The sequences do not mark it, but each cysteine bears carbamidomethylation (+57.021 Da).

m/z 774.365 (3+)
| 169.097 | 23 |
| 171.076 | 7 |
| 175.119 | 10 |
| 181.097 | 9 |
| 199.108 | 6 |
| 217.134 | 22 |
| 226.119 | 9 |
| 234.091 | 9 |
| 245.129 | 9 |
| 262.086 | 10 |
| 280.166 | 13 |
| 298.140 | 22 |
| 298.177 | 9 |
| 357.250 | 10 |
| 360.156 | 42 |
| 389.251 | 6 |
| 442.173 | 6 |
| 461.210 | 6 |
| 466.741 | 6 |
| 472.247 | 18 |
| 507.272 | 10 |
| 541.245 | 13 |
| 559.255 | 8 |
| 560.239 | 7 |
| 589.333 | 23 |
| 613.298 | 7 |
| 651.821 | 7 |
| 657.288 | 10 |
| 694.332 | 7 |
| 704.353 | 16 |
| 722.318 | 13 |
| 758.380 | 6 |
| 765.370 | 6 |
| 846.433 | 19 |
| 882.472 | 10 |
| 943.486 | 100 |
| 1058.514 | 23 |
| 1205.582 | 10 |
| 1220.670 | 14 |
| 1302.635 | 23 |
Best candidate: CTPTVYPAEPFDPAADAETLR (very high)
Modifications: only the fixed ones
Theoretical neutral mass: 2320.0682 Da
Bond coverage: 12 of 20
Neutral mass: 2320.073 Da
Fragment ions: y1 at 175.119 | y3 at 389.251 | y5 at 589.333 | y6 at 704.353 | y8 at 846.433 | y9 at 943.486 | y9^2 at 472.247 | y10 at 1058.514 | y11 at 1205.582 | y12 at 1302.635 | y12^2 at 651.821 | b2 at 262.086 | b5 at 559.255 | b6 at 722.318 | b4-H2O at 442.173 | b5-H2O at 541.245 | a2 at 234.091 | int. PA at 169.097 | int. TP-H2O at 181.097 | int. TP at 199.108 | int. PF-CO at 217.134 | int. PF at 245.129 | int. PTV-H2O at 280.166 | int. PAE at 298.140 | int. PTV at 298.177 | int. PFD at 360.156 | int. PAEPFD at 657.288

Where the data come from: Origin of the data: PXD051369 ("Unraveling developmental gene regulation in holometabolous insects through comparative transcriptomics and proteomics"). The sample derives from Bombyx mori. Experimental condition: material: whole animal; time: egg, freshly laid (white); stage: egg. Cleavage enzyme: trypsin. Data were collected with HCD fragmentation on Orbitrap Exploris 480.